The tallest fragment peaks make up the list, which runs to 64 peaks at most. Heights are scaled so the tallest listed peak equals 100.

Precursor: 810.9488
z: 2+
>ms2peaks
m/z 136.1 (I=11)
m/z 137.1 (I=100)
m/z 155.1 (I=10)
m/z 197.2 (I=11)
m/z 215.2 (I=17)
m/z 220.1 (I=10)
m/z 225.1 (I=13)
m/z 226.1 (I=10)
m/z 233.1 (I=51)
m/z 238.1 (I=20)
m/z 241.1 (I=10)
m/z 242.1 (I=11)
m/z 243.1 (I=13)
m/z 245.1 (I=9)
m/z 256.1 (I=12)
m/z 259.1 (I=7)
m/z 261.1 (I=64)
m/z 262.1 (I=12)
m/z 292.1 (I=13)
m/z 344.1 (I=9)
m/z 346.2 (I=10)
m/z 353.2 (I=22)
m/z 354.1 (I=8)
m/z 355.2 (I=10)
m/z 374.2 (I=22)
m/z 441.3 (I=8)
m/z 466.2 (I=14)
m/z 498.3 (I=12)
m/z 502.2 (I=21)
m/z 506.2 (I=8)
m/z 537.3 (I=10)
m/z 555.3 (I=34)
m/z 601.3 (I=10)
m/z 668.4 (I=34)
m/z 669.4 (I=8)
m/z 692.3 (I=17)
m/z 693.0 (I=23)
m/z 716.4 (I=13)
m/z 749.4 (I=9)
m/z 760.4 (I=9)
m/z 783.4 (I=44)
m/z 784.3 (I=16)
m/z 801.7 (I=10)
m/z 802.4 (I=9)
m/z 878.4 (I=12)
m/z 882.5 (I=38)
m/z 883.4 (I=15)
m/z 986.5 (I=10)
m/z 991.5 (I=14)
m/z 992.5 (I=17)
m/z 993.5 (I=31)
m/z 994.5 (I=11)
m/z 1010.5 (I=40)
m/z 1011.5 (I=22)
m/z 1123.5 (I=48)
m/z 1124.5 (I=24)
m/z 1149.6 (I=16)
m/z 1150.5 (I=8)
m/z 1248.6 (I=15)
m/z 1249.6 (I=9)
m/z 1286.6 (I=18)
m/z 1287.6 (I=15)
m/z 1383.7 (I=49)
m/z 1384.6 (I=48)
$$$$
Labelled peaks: 136.1: imm. Y | 137.1: y_1-H2O | 155.1: y_1 | 220.1: b_2-H2O | 238.1: b_2 | 256.1: y_2 | 441.3: y_4 | 498.3: b_4 or y_5 | 506.2: y_10^2 | 537.3: y_6-H2O | 555.3: y_6 | 668.4: y_7 | 669.4: y_7 13C | 692.3: y_13^2 | 760.4: y_14^2 | 783.4: y_8 | 784.3: y_8 13C | 801.7: precursor-H2O^2 | 882.5: y_9 | 883.4: y_9 13C | 992.5: y_10-H2O | 993.5: y_10-NH3 | 994.5: y_10-NH3 13C | 1010.5: y_10 | 1011.5: y_10 13C | 1123.5: y_11 | 1124.5: y_11 13C | 1286.6: y_12 | 1287.6: y_12 13C | 1383.7: y_13 | 1384.6: y_13 13C
Proposed sequence: TK(+8.01)PYIQVDIGGGQTK(+8.01) (confidence 0.99)
Modified residues: a heavy SILAC label on K2 and a heavy SILAC label on K15 | Theoretical neutral mass: 1619.8854 Da | Mass error: -1.4 ppm | Organism: Homo sapiens | Precursor neutral mass: 1619.883 Da | Residues the ladder does not order: G12-Q13

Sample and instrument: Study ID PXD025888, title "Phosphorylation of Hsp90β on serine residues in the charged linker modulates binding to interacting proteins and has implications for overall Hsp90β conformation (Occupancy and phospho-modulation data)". Sample: Homo sapiens. MS instrument: Orbitrap Fusion. Low-resolution MS/MS; allow 0.5 m/z on fragment masses.